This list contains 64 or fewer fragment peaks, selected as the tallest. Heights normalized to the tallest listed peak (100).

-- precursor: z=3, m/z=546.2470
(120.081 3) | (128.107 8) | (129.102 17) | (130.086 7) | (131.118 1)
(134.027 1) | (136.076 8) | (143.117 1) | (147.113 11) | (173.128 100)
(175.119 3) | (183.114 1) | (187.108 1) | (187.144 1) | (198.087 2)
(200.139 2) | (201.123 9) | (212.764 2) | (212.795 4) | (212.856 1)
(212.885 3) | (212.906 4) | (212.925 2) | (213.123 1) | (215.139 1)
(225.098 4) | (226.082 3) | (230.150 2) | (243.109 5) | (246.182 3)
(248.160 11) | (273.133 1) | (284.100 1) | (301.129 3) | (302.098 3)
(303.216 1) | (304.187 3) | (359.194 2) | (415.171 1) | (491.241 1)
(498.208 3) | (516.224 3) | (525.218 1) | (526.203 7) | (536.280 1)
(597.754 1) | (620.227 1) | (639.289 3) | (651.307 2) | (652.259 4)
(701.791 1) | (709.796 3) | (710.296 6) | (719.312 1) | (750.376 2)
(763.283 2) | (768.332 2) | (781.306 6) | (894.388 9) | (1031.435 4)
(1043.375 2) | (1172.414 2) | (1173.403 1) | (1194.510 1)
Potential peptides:
#1 SIQNYHLEC[Carboxymethyl]NETK 99%
Chemical formula: C68H105N19O26S
Matched intensity: 71%
Cleavages seen: 9 of 12
Order not fixed by the main ion series: S1-I2, Q3-N4, N10-E11
Peak labels: 147.11 [y1]; 248.16 [y2]; 491.24 [y4]; 652.26 [y5]; 781.31 [y6]; 894.39 [y7]; 1031.44 [y8]; 516.22 [y8(2+)]; 1194.51 [y9]; 597.75 [y9(2+)]; 201.12 [b2]; 129.10 [y1-H2O]; 130.09 [y1-NH3]; 230.15 [y2-H2O]; 359.19 [y3-H2O]; 763.28 [y6-H2O]; 709.80 [y11-H2O(2+)]; 710.30 [y11-NH3(2+)]; 183.11 [b2-H2O]; 173.13 [a2]; 243.11 [int. QN]; 273.13 [int. YH-CO]; 301.13 [int. YH]; 415.17 [int. NYH]; 136.08 [Imm-Y]

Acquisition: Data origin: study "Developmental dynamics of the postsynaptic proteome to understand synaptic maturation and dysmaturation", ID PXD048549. The study's record names Callithrix jacchus and Mus musculus. Postsynaptic density purified by differential and sucrose gradient centrifugation; reduction, carboxymethylation, desalting, trypsin digestion; nano-LC C18 250 min gradient on Q Exactive HF-X, positive mode, top-10 data-dependent acquisition, label-free quantification. Recorded for this sample: health: normal; time: adult; extract: postsynaptic density fraction. Protein cleavage by trypsin. Fragment spectra were generated by HCD and measured on Q Exactive HF-X.